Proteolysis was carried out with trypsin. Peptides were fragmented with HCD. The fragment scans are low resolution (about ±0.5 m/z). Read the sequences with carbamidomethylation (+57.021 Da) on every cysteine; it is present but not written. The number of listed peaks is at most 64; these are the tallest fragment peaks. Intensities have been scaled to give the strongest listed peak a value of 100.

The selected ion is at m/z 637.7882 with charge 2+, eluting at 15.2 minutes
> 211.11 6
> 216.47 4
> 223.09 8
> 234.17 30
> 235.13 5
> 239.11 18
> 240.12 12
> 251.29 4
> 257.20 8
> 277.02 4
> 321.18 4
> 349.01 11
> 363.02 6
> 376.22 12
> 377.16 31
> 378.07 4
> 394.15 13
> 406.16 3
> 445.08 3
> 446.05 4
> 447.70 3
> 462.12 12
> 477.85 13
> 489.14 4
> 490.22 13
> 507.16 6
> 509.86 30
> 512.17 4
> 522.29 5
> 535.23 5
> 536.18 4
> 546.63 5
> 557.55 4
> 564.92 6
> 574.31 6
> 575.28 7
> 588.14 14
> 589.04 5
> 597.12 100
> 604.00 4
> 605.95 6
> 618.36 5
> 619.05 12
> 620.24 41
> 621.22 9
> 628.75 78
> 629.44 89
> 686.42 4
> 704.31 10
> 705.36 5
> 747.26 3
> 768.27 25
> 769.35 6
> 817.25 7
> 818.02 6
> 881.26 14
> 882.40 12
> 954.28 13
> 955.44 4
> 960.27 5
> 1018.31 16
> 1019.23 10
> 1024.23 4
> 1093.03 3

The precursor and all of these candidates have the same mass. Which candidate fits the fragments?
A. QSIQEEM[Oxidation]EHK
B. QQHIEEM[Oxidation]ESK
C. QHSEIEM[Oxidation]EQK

B. The b and y ions that match come to 3 for A, 10 for B and 3 for C.

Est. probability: 99%
Fragment matches:
234.17 y2
239.11 b2-H2O
257.20 b2
363.02 y3
376.22 b3-H2O
377.16 b3-NH3
378.07 b3-NH3 M+1
394.15 b3
489.14 b4-H2O
490.22 b4-NH3
507.16 b4
509.86 y8++ or y4
618.36 b5-H2O
628.75 parent-H2O++
747.26 b6-H2O
768.27 y6
769.35 y6 M+1
881.26 y7
1018.31 y8
1019.23 y8 M+1
1024.23 b8-NH3